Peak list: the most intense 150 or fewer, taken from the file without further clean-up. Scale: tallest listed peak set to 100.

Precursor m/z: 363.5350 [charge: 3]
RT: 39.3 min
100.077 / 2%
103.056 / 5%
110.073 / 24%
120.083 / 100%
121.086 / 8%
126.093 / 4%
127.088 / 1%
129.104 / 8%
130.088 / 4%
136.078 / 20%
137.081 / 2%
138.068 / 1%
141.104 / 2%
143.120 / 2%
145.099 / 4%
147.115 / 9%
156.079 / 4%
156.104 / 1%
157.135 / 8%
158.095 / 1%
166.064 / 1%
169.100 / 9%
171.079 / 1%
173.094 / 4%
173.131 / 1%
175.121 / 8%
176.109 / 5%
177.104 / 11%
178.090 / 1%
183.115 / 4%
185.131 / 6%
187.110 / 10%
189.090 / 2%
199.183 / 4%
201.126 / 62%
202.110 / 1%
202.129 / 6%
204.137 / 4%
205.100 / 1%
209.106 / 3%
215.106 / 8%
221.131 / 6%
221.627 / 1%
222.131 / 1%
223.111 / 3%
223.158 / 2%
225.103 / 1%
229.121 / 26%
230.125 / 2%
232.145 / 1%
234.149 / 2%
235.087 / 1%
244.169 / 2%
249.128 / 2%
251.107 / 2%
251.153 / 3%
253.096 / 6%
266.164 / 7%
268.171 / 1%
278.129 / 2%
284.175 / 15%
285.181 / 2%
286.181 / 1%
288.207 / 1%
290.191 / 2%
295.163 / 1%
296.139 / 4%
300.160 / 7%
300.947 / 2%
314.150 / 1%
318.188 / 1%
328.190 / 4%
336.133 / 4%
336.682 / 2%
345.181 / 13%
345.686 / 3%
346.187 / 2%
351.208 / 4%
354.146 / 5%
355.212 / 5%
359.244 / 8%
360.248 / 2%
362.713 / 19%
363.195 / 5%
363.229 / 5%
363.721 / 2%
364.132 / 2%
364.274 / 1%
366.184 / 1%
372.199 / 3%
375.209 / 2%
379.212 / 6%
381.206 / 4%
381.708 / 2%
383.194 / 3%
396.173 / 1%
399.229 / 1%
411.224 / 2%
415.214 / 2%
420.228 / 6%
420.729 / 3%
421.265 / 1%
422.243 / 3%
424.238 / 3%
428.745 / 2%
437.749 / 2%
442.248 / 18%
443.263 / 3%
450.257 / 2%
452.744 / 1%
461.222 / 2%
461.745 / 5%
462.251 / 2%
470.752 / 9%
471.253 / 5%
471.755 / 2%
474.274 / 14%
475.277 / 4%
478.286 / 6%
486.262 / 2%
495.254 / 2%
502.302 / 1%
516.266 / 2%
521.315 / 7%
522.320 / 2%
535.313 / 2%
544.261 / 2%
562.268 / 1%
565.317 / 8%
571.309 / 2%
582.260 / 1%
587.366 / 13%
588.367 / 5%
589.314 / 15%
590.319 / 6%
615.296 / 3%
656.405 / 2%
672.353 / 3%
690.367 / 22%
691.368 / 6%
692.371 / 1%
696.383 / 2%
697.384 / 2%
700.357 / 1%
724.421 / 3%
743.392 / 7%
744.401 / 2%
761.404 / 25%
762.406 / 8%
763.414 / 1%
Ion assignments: Imm-F 120.08 | internal DL-CO 201.13 | internal DL 229.12 | y7 761.40 | Imm-H 110.07 | y6 690.37 | y4 442.25 | y5 589.31 | y2 284.18 | a2 187.11 | y1 147.12 | y1-H2O 129.10 | internal LA-CO 157.14 | y7 isotope 762.41 | b2 215.11 | Imm-F isotope 121.09 | y7-H2O 743.39 | y2-H2O 266.16 | internal DLA 300.16 | y6 isotope 691.37 | internal TF-CO 221.13 | internal LA 185.13 | internal DL-CO isotope 202.13 | y5 isotope 590.32 | y3 355.21 | b3 328.19 | internal SAH 296.14 | internal AT 173.09 | y1-NH3 130.09 | y7(2+) 381.21 | internal AT-CO 145.10 | y7-H2O(2+) 372.20 | y6-H2O 672.35 | internal AH 209.11 | y4-H2O 424.24 | y7-H2O isotope 744.40 | internal TF 249.13 | internal DL isotope 230.13 | internal SAH-H2O 278.13 | y8-H2O(2+) 428.75 | y9-H2O(2+) 486.26 | y2 isotope 285.18 | y6-H2O(2+) 336.68 | y8(2+) 437.75 | y5-H2O 571.31 | y7(2+) isotope 381.71 | internal LAT 286.18 | b4 399.23 | y5(2+) 295.16 | y4(2+) 221.63 | y7 2nd isotope 763.41 | internal LAT-H2O 268.17 | y6 2nd isotope 692.37
What it could be:
- VDLATFSAHK (prob. 0.99)
Elemental formula: C49H77N13O15 | Monoisotopic mass: 1087.5662 Da | Error: +15.6 ppm | Share of listed intensity explained: 58% | Source protein: Cysteine desulfurase family protein (RAK27_16265, A0AAW9JX89) | Measured neutral mass: 1087.583 Da | Residues the ladder does not order: V1-D2

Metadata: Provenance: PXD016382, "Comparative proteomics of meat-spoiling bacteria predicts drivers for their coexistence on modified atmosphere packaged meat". Recorded for this sample: material: bacterial cells; medium: meat simulation medium; time: exponential growth phase. Protease for the digest: trypsin. Tandem mass spectra were obtained on Q Exactive HF-X by means of HCD fragmentation.